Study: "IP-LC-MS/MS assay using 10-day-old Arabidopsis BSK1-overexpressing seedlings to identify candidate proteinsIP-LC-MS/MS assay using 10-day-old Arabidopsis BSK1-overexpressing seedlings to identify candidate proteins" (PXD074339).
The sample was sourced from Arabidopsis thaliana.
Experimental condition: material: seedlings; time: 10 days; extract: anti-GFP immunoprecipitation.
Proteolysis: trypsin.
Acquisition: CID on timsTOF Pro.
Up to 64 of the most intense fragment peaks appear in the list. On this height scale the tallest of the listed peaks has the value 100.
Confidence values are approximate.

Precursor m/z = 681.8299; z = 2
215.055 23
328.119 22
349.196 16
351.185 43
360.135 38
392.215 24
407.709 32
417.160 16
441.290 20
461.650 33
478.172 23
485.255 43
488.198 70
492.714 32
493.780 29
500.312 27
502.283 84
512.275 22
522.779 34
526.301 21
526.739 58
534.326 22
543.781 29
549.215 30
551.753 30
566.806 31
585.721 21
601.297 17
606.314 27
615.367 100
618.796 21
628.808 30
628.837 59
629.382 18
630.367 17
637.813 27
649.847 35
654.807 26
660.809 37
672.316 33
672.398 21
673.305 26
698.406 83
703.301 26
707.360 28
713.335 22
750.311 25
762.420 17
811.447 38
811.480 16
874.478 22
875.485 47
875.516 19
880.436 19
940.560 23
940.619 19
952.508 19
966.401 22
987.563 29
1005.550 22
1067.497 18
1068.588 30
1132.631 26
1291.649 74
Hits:
1. AC[+57.0215]QQLM[+15.9949]LQQAR - 0.98
PTMs: carbamidomethylation on C2 and oxidation on M6 | Molecular formula: C54H95N19O18S2 | Calculated mass: 1361.6544 Da | Precursor error: -6.7 ppm | Cleavages seen: 5 of 10 | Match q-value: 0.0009 | Protein: 2S seed storage protein 1 (AT2S1, P15457) | Location: 58-68 | Species: Arabidopsis thaliana | Observed mass: 1361.645 Da
Peak annotations:
* 615.367 = y5
* 502.283 = y4
* 698.406 = y6-CH4SO
* 1291.649 = y10
* 488.198 = b4
* 875.485 = y7
* 485.255 = y4-NH3
* 360.135 = b3
* 649.847 = precursor-CH4SO 2+
* 637.813 = y10-NH3 2+
* 417.160 = internal C[+57.0215]QQ